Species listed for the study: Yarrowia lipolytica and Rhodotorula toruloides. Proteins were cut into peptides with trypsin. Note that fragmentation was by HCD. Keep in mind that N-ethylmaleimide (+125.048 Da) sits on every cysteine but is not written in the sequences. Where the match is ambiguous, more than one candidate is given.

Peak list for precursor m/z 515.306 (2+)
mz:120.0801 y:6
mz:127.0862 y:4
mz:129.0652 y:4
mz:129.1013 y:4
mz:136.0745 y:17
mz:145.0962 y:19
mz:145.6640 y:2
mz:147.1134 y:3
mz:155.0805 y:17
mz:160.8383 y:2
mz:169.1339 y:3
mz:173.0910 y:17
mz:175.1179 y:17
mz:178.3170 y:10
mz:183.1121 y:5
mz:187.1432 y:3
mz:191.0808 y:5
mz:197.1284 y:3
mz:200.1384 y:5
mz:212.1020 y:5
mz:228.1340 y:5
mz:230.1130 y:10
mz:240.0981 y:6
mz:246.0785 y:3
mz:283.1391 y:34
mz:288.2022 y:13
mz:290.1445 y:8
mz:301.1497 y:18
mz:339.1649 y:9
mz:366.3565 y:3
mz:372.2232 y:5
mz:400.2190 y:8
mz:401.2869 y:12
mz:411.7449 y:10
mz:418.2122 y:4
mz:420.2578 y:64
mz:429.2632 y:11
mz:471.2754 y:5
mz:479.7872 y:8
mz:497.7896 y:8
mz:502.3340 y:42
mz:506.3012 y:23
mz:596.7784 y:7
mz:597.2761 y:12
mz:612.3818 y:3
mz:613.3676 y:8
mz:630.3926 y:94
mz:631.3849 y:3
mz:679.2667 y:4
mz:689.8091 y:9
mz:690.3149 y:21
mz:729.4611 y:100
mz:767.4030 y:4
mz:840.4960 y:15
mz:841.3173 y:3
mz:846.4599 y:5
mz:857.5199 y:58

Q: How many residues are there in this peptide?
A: Peptide length = 9 residues.

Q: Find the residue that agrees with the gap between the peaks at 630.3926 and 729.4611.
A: They sit 99.0685 apart, and that matches valine (V) (residue mass 99.0684).

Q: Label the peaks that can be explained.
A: y1 +R = 175.1179; y2 +L = 288.2022; y3 +L = 401.2869; y4 +T = 502.3340; y5 +Q = 630.3926; y6 +V = 729.4611; y7 +Q = 857.5199; y7(2+) = 429.2632; y8(2+) +T = 479.7872; b2 +AT = 173.0910; b3 +Q = 301.1497; b4 +V = 400.2190; y5-H2O = 612.3818; y5-NH3 = 613.3676; y7-NH3 = 840.4960; y7-H2O(2+) = 420.2578; y8-NH3(2+) = 471.2754; b2-H2O = 155.0805; b3-H2O = 283.1391; a2 = 145.0962; a4 = 372.2232; parent-H2O(2+) = 506.3012; int QV-CO = 200.1384; int TQ-H2O = 212.1020; int QV = 228.1340; int TQ = 230.1130

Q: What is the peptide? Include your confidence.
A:
#1 ATQVQTLLR (99%)

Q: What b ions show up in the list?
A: b2, b3 and b4.